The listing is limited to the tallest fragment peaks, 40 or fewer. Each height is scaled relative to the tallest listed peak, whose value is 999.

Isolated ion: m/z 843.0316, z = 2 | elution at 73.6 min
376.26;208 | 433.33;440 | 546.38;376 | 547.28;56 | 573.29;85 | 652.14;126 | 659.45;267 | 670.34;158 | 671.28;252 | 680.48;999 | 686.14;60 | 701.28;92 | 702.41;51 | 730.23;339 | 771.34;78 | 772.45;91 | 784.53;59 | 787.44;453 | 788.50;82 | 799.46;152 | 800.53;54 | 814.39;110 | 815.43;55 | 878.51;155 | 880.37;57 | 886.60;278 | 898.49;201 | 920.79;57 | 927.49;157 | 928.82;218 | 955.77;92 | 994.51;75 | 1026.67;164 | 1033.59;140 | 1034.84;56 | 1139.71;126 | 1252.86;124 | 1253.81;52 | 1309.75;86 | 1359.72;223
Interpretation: ILVPTQFVGAIIGK[TMT6plex]
ID confidence: 50%
Close rivals: LLVPTQFVGAIIGK[TMT6plex] (confidence 50%)
Measured neutral mass: 1684.049 Da
Peaks accounted for, assuming the first: y11²⁺ 680.48 | y6 787.44 | y2 433.33 | y3 546.38 | y12²⁺ or y5 730.23 | y7 886.60 | y4 659.45 | y11 1359.72 | y1 376.26 | b8 898.49 | b10 1026.67 | a9 927.49 | b7 799.46 | y8 1033.59 | b6 652.14 | b11 1139.71 | b12 1252.86 | b9 955.77 | b13 1309.75 | y6 iso1 788.50 | a7 771.34 | b8-H2O 880.37 | y3 iso1 547.28 | b7 iso1 800.53 | b12 iso1 1253.81

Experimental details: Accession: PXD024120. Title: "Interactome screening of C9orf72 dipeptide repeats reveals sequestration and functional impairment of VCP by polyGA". Biological source: Homo sapiens. Recorded for this sample: strain: HEK293T; material: cells; extract: streptavidin pull-down of biotinylated proteins; mixed conditions: BioID2 alone, BioID2-polyGP, -polyGA, -polyPA, -polyGR, -polyPR, pools. Proteolysis was carried out with trypsin. For these measurements the instrument was Orbitrap Fusion Lumos and fragmentation was done by CID. Expect fragment mass errors of up to 0.5 m/z.